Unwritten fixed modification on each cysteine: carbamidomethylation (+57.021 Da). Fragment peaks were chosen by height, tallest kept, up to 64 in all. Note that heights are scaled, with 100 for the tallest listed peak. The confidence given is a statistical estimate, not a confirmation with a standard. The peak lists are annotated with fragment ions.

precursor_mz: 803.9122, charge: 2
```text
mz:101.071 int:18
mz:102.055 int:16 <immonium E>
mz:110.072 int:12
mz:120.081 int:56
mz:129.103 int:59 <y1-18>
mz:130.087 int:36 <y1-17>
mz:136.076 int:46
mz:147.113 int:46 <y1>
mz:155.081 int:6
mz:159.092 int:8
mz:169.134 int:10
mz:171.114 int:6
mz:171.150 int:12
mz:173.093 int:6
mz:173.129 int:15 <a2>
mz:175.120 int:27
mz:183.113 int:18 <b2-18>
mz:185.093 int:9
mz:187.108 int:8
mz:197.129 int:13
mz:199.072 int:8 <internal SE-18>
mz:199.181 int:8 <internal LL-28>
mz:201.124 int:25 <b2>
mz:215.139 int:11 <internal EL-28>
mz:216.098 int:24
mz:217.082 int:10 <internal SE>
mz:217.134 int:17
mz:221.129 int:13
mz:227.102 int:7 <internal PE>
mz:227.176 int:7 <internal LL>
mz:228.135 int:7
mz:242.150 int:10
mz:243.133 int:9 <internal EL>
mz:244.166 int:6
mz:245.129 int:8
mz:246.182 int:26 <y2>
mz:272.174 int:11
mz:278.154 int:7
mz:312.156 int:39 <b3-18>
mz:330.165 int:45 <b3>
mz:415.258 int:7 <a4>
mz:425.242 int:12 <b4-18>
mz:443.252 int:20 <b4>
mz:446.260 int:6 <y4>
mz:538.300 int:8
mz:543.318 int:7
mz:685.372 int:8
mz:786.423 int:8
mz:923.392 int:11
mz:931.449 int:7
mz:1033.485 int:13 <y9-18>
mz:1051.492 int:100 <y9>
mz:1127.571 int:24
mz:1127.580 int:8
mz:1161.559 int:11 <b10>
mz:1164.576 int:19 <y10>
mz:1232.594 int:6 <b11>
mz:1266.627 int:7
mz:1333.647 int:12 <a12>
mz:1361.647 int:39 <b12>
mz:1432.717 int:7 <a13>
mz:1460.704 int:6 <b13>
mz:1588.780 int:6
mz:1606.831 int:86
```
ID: LSELLPEEVEAEVK + a sodium ion in place of a proton (+21.982 Da) (site open)
How sure: good, 90%
Source protein: Nucleolar protein 58 (NOP58, Q9Y2X3)
Location: 222-235
Organism: Homo sapiens

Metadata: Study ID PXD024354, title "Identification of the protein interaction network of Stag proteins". Sample from Homo sapiens. The study maps chromatin-bound STAG1 (SA1) interaction partners in HCT116 cells with and without acute auxin-induced RAD21 (cohesin) degradation. SA1 immunoprecipitations from untreated, auxin-treated, control siRNA and SA1 siRNA cells, plus IgG mock pulldowns, were compared by label-free quantification in three biological replicates. Recorded for this sample: strain: HCT116 RAD21-mAID-mClover OsTIR1; material: chromatin-bound protein immunoprecipitate. The peptides result from digestion with trypsin. Instrument of acquisition: Q Exactive. Fragment peaks have been charge-reduced to 1+ wherever their charge could be determined.